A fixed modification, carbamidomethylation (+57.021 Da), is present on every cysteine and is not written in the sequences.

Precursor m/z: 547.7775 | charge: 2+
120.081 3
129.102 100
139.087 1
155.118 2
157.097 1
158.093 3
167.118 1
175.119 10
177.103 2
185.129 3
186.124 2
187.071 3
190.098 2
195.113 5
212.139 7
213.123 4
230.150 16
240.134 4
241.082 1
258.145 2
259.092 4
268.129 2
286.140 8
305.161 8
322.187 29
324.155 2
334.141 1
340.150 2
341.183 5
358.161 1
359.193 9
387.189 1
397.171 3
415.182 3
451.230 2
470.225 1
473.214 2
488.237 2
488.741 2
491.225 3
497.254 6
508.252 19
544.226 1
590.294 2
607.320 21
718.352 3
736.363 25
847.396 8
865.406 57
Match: TKEEVGEFR
Certainty: secure
Formula: C47H75N13O17 | Monoisotopic mass: 1093.5404 Da | Mass error: +0.1 ppm | Share of listed intensity explained: 94% | Backbone bonds with an ion: 8 of 8 | Neutral mass: 1093.540 Da | Residues whose order the peaks leave open: none
Peak annotations: 120.081 (imm(F)); 129.102 (int(VG-CO)); 157.097 (int(VG)); 158.093 (y1-NH3); 175.119 (y1); 187.071 (int(GE)); 212.139 (b2-H2O); 213.123 (b2-NH3); 230.150 (b2); 240.134 (int(KE-H2O)); 241.082 (int(EE-H2O)); 258.145 (int(KE)); 259.092 (int(EE)); 268.129 (int(EVG-H2O)); 286.140 (int(EVG)); 305.161 (y2-NH3); 322.187 (y2); 334.141 (int(GEF)); 340.150 (int(EEV-H2O)); 341.183 (b3-H2O); 358.161 (int(EEV)); 359.193 (b3); 387.189 (b7^2+); 415.182 (int(EEVG)); 451.230 (y3); 470.225 (b4-H2O); 488.237 (b4); 488.741 (y8-NH3^2+); 491.225 (y4-NH3); 497.254 (y8^2+); 508.252 (y4); 590.294 (y5-NH3); 607.320 (y5); 718.352 (y6-H2O); 736.363 (y6); 847.396 (y7-H2O); 865.406 (y7)

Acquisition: Fragmentation by HCD. No biological sample was used; the peptides were synthesised.